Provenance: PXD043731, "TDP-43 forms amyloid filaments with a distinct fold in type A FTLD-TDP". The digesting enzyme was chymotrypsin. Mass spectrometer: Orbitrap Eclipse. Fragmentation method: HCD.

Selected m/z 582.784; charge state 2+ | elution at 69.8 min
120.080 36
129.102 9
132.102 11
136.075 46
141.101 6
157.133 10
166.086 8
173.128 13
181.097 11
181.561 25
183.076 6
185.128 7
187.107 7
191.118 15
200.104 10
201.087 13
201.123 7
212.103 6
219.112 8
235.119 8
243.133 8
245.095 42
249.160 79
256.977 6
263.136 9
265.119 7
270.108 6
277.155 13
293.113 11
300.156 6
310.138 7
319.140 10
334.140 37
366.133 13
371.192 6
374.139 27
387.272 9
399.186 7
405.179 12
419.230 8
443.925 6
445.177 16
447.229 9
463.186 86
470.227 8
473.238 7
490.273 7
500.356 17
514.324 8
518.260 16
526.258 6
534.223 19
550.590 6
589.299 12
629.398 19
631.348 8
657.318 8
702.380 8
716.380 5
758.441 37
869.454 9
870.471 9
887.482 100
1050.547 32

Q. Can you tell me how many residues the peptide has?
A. Length: 11 residues.

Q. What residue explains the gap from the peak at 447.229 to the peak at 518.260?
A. It works out to 71.031, which fits alanine (A) (residue mass 71.037).

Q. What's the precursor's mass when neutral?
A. Computed: 1163.553 Da. Method: (m/z − 1.00728) × 2.

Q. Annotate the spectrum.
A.
  366.133 y3
  463.186 y4
  534.223 y5
  219.112 b2
  334.140 b3
  447.229 b4
  518.260 b5
  631.348 b6
  702.380 b7
  201.087 y2-H2O
  399.186 y4-CH4SO
  445.177 y4-H2O
  470.227 y5-CH4SO
  191.118 a2
  419.230 a4
  300.156 internal ADI
  371.192 internal ADIA
  374.139 internal PM[+15.9949]E
  120.080 Imm-F

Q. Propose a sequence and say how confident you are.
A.
* FADIALAPM[+15.9949]EA: very likely, 95%

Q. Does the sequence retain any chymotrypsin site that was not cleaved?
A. Cleavage did not occur after F1 and L6; the total is 2.

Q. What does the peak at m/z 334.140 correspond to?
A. m/z 334.140, ion b3, the first 3 residues (FAD), charge 1+.

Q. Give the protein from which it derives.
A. Solute carrier family 25 member 3 (SLC25A3, Q00325), residues 175 to 185.

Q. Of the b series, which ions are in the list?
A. b2, b3, b4, b5, b6 and b7.